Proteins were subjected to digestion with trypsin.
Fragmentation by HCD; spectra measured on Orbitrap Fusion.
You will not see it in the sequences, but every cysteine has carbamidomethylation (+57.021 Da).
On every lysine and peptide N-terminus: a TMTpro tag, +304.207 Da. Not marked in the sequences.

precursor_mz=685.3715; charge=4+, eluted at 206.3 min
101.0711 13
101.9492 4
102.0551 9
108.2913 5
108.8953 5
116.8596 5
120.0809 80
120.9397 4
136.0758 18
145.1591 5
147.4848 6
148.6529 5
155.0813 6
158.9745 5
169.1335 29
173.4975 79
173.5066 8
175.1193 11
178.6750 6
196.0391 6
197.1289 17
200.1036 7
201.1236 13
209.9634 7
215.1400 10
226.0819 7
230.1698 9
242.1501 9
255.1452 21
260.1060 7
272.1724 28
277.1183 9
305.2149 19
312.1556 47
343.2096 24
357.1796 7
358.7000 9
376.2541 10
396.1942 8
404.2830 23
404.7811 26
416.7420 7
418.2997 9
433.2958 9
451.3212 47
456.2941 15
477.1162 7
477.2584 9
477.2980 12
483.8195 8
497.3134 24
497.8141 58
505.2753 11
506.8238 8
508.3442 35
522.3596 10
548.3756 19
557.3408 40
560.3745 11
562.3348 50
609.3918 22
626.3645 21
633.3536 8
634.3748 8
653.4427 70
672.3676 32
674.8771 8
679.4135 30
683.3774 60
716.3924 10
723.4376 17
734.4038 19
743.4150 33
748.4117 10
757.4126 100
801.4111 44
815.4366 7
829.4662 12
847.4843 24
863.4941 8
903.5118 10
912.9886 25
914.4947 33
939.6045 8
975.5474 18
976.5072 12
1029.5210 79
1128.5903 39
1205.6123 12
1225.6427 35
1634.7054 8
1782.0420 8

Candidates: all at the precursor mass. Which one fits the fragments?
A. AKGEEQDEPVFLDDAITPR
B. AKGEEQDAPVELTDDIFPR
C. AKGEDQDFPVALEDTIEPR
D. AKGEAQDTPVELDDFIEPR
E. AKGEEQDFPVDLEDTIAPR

Answer: E

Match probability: 99%
Interpreted peaks: 101.0711 [Q immonium], 102.0551 [E immonium], 120.0809 [F immonium], 169.1335 [int(PV-CO)], 175.1193 [y1], 197.1289 [int(PV)], 215.1400 [int(TI)], 255.1452 [y2-NH3], 272.1724 [y2], 305.2149 [intact tag], 312.1556 [int(PVD)], 343.2096 [y3], 376.2541 [b1], 404.7811 [b2(2+)], 433.2958 [b3(2+)], 456.2941 [y4], 497.8141 [b4(2+)], 557.3408 [y5], 562.3348 [b5(2+)], 626.3645 [b6(2+)], 672.3676 [y6], 674.8771 [b7-H2O(2+)], 748.4117 [b8-H2O(2+)], 757.4126 [b8(2+)], 801.4111 [y7], 912.9886 [b11(2+)], 914.4947 [y8], 1029.5210 [y9], 1128.5903 [y10], 1225.6427 [y11]